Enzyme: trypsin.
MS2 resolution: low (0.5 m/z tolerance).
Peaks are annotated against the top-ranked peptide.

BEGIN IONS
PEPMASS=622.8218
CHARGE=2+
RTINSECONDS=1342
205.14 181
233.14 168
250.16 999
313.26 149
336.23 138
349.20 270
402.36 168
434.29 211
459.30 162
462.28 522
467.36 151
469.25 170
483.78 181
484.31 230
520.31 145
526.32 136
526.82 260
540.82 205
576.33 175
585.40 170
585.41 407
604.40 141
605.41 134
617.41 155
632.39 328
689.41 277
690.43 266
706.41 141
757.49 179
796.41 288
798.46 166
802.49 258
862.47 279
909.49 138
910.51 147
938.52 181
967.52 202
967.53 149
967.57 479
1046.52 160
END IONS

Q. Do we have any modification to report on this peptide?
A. No.

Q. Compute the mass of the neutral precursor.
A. 1243.629 Da, the result of (m/z minus 1.00728) times 2.

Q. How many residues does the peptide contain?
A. 11 amino acid residues.

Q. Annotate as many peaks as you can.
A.
336.23,y3+
967.57,y9+
796.41,b7+
909.49,b8+
250.16,a2+

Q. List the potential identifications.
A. NYPNHIGLGLF
Certainty: 95%

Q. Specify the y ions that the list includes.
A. y3 and y9.

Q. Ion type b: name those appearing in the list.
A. b7 and b8.